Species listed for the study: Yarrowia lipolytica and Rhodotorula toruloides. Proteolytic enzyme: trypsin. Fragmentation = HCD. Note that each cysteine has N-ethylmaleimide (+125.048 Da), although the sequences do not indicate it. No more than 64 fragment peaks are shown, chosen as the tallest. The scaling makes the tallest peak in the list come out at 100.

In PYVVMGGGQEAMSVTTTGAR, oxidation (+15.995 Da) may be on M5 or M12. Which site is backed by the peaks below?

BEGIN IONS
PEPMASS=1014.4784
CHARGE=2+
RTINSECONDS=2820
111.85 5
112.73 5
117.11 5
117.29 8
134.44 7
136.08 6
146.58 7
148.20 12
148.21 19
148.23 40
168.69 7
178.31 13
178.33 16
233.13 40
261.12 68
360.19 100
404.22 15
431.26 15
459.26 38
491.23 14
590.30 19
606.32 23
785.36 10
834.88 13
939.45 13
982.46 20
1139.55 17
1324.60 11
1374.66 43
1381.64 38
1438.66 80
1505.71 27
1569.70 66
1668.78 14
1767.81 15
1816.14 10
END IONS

M12 accounts for b(5) at 590.30, y(14) at 1381.64 and y(15) at 1438.66, which M5 cannot do. The position is M12, as in PYVVMGGGQEAM[Oxidation]SVTTTGAR.

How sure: 99%
Peak assignments: b(3) 360.19; y(15) 1438.66; b(2) 261.12; y(16) 1569.70; y(15)-64 1374.66; a(2) 233.13; b(4) 459.26; y(14) 1381.64; b(15)-18 1505.71; y(6) 606.32; b(5) 590.30; y(11) 1139.55; y(4) 404.22; y(18) 1767.81; a(4) 431.26; y(17) 1668.78; y(9) 939.45; y(17)^2 834.88; y(13) 1324.60; y(16)^2 785.36; immonium Y 136.08